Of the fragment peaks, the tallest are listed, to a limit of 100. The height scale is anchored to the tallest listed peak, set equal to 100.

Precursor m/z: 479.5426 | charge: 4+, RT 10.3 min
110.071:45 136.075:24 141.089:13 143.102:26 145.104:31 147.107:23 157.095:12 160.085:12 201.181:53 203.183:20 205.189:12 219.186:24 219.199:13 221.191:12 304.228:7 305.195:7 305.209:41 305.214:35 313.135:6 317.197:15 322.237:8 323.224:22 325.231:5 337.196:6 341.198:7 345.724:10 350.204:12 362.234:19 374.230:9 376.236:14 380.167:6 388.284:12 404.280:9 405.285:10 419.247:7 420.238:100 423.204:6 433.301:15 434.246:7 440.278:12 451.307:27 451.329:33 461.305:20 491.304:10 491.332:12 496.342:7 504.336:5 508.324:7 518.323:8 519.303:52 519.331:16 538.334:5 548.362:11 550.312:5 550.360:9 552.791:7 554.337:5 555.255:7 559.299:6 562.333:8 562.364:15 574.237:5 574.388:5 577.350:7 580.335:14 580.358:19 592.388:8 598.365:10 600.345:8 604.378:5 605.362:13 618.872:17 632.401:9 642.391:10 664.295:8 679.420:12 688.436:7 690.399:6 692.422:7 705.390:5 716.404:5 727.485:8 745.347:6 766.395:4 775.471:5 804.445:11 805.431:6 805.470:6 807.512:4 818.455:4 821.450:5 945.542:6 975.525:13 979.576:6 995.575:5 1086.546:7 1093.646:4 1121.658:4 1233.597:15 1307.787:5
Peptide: (itraq8)-DVLGDK(itraq8)VEK(itraq8)
Confidence: 98%
Molecular formula: C64[13C]21H147N20[15N]3O25
Calculated mass: 1914.1554 Da
Matched intensity: 22%
Cleavages seen: 6 of 8
Observed mass: 1914.141 Da
Ions assigned:
580.358  y(2)
679.420  y(3)
642.391  y(6)^2
420.238  b(1)
519.303  b(2)
632.401  b(3)
804.445  b(5)
618.872  b(6)^2
605.362  y(5)-NH3^2
491.304  a(2)
305.214  whole tag

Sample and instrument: Taxonomy: Arachis hypogaea. Experimental condition: run type: fraction series; material: shell; extract: high-pH reversed-phase peptide fraction; itraq channels: mixed treatment conditions. The protease used was trypsin. The mass spectrometer was TripleTOF 5600.